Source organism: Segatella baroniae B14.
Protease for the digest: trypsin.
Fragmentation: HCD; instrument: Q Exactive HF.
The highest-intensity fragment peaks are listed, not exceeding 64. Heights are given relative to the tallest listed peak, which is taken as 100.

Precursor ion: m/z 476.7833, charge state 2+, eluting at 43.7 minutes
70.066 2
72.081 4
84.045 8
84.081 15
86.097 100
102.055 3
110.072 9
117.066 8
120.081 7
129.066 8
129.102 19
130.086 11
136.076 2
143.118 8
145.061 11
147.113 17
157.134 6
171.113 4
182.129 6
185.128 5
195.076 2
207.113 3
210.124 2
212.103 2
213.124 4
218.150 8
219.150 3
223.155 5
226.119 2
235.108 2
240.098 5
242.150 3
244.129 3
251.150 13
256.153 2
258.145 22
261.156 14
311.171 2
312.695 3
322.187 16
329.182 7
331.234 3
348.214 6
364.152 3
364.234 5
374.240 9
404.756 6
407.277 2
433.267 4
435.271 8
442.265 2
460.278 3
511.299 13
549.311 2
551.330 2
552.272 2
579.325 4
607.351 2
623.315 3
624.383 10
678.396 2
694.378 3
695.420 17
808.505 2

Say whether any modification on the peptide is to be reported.
None.

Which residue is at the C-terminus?
The residue is lysine (K).

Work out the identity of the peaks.
84.081  Imm-K-NH3
86.097  Imm-L/I
110.072  Imm-H
117.066  a2
129.102  y1-H2O
130.086  y1-NH3
143.118  int. GL-CO
145.061  b2
147.113  y1
157.134  int. LA-CO
171.113  int. GL
185.128  int. LA
223.155  int. LH-CO
242.150  int. GLA
244.129  y2-NH3
251.150  int. LH
256.153  y4 2+
258.145  b3
261.156  y2
311.171  b4-H2O
312.695  y5 2+
322.187  int. ALH
329.182  b4
348.214  y6 2+
364.234  int. LHI
374.240  y3
404.756  y7 2+
433.267  y8 2+
435.271  int. LALH
442.265  b5
511.299  y4
551.330  a6
579.325  b6
607.351  y5-NH3
624.383  y5
678.396  y6-NH3
695.420  y6
808.505  y7

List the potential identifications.
1) SGLALHINK	0.99

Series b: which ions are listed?
b2, b3, b4, b5 and b6.

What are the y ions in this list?
y1, y2, y3, y4, y5, y6, y7 and y8.